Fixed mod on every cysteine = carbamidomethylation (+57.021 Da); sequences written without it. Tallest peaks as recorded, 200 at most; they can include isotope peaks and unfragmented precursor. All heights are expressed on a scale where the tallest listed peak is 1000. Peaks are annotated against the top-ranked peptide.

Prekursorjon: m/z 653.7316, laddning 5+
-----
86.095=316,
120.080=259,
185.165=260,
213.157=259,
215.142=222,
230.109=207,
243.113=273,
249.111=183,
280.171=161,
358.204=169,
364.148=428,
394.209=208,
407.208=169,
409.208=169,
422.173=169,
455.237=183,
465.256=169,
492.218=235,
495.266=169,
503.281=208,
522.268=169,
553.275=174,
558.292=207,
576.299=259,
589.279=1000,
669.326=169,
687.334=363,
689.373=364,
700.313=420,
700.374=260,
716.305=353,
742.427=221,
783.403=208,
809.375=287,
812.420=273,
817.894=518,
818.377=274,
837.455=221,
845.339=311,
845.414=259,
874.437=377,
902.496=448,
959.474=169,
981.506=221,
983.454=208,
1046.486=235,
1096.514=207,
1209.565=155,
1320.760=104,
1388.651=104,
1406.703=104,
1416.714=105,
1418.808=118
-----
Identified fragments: 492.218 = y4 | 589.279 = y5 | 817.894 = y13(2+) | 874.437 = y14(2+) | 213.157 = b2 | 576.299 = b5 | 689.373 = b6 | 700.313 = y6-NH3 | 1388.651 = y11-NH3 | 809.375 = y13-NH3(2+) | 558.292 = b5-H2O | 742.427 = b7-H2O | 185.165 = a2 | 364.148 = TFD internal | 86.095 = imm. L/I | 120.080 = imm. F
Peptide matches:
- VLTFDLAAPTVNQFLTQYFLHQQPANCK (about even)
Precursor neutral mass: 3263.622 Da

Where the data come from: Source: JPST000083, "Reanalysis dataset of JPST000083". Taxon: Homo sapiens. Experimental condition: strain: 414C2 induced pluripotent stem cell line; material: cells. The enzyme used for digestion was trypsin. Mass spectrometer: TripleTOF 5600.